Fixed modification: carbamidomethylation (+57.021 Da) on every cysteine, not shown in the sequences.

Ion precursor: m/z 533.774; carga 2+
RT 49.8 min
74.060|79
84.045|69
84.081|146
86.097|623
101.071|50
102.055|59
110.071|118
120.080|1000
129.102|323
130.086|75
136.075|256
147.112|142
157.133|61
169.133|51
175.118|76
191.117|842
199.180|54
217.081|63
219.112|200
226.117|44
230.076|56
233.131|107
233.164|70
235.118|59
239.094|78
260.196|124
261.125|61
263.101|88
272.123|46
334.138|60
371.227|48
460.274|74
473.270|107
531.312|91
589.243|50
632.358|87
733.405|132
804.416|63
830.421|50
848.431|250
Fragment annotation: {"74.06": "imm(T)", "84.05": "imm(E-H2O)", "84.08": "imm(K-NH3)", "86.10": "imm(L/I)", "102.06": "imm(E)", "120.08": "imm(F)", "129.10": "y1-H2O", "130.09": "y1-NH3", "147.11": "y1", "191.12": "a2", "217.08": "DT internal", "219.11": "b2", "260.20": "y2", "263.10": "FD internal", "272.12": "AAE internal", "334.14": "b3", "371.23": "y3-H2O", "460.27": "y4", "531.31": "y5", "632.36": "y6", "733.41": "y7", "830.42": "y8-H2O", "848.43": "y8"}
Proposed sequence: AFDTTAAELK, probability 99%
Elemental formula: C47H75N11O17; Theoretical neutral mass: 1065.5342 Da; Intensity explained: 77%; Cleavages seen: 7 of 9; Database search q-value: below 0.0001; Source protein: B30.2/SPRY domain-containing protein (A0A671WLK7); Protein's organism: Sparus aurata; Order not fixed by the main ion series: A1-F2, A7-E8

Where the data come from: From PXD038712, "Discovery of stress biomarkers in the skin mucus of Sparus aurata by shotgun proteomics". Taxonomy: Sparus aurata. Sample conditions: material: skin mucus; treatment: hypoxia. The peptides result from digestion with trypsin. MS instrument: Q Exactive.